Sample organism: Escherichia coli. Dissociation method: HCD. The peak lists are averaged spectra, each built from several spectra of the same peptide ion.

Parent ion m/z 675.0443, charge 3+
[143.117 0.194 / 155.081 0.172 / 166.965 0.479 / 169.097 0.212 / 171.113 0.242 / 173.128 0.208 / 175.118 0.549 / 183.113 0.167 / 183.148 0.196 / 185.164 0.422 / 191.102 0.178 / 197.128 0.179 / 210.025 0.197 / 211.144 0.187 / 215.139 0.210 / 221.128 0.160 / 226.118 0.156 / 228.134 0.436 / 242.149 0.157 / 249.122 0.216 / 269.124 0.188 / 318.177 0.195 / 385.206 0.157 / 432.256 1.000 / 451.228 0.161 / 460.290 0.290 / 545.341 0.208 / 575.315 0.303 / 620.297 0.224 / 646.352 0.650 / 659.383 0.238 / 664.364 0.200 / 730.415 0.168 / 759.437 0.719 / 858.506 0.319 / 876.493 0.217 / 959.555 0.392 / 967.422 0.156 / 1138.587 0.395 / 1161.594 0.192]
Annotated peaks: y1 175.118, b3 228.134, PGN internal 269.124, y4 460.290, y5 575.315, y6 646.352, y7 759.437, y8 858.506, y9 959.555
Shortlist:
- GGILEVQPGNVTVLADTAIR | 0.90
Modified residues: none; Cleavages seen: 8 of 19; Protein: ATP synthase epsilon chain (atpC, P0A6E6); Protein positions: 67-86; Residues the ladder does not order: G1-I3, L4-V11, T17-I19